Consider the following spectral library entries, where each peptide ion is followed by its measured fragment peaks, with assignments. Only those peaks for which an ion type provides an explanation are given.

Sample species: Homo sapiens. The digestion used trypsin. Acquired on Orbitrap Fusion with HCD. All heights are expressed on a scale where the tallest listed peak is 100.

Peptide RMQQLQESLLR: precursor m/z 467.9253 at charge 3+
175.118	24	y1
271.176	10	y2-NH3
288.149	20	b2
288.204	7	y2
416.205	47	b3
488.321	44	y4
516.271	40	a4
527.234	9	b4-NH3
544.266	100	b4
617.364	64	y5
629.353	35	a5
657.349	28	b5
728.395	41	y6-NH3
745.417	49	y6
858.508	10	y7
Posterior probability: 0.99

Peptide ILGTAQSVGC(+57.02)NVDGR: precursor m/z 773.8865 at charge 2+
199.180	20	a2
227.176	11	b2
232.141	12	y2
720.304	11	y6
777.330	100	y7
876.403	35	y8
963.432	88	y9
1074.461	18	y10-NH3
1091.487	50	y10
1162.533	53	y11
1320.593	62	y13
Posterior probability: 0.99